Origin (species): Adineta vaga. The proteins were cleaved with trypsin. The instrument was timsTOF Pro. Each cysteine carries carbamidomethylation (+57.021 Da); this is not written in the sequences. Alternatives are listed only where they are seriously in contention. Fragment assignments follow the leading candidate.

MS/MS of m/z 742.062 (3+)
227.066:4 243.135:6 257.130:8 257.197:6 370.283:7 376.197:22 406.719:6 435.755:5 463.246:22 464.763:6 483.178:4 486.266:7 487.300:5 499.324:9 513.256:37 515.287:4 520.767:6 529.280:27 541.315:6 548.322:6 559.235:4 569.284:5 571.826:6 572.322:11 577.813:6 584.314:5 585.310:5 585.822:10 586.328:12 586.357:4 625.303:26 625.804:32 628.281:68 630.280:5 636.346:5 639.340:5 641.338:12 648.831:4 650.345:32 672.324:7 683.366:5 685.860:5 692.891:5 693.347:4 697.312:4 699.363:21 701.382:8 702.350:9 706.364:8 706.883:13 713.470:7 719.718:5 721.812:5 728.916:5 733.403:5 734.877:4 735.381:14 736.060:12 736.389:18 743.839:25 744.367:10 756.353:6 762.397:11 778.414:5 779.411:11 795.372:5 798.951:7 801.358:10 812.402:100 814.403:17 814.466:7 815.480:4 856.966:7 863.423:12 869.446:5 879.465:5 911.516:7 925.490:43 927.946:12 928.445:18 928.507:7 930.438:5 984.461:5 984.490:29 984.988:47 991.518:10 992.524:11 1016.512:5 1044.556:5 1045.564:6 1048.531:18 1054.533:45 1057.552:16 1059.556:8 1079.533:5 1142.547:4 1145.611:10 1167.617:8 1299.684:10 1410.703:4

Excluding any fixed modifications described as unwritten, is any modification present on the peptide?
No modification to report.

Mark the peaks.
376.20	y3
513.26	y4
257.13	y4²⁺
628.28	y5
812.40	y7
925.49	y8
463.25	y8²⁺
1054.53	y9
1167.62	y10
584.31	y10²⁺
648.83	y11²⁺
1410.70	y12
762.40	y13²⁺
863.42	y15²⁺
927.95	y16²⁺
984.49	y17²⁺
1048.53	y18²⁺
699.36	y18³⁺
257.20	b2
370.28	b3
499.32	b4
586.36	b5
701.38	b6
814.47	b7
928.51	b8
464.76	b8²⁺
1057.55	b9
529.28	b9²⁺
585.82	b10²⁺
1299.68	b11
650.35	b11²⁺
706.88	b12²⁺
798.95	b14²⁺
795.37	y7-NH3
683.37	b6-H2O
520.77	b9-NH3²⁺
641.34	b11-H2O²⁺
733.40	b13-H2O²⁺
1016.51	b18-H2O²⁺
736.06	precursor-H2O³⁺
736.39	precursor-NH3³⁺
243.14	int(LE)
586.33	b10²⁺+i
928.45	y16²⁺+i
984.99	y17²⁺+i

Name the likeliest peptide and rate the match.
KKLESDINELEIALDHSNR, probability 99%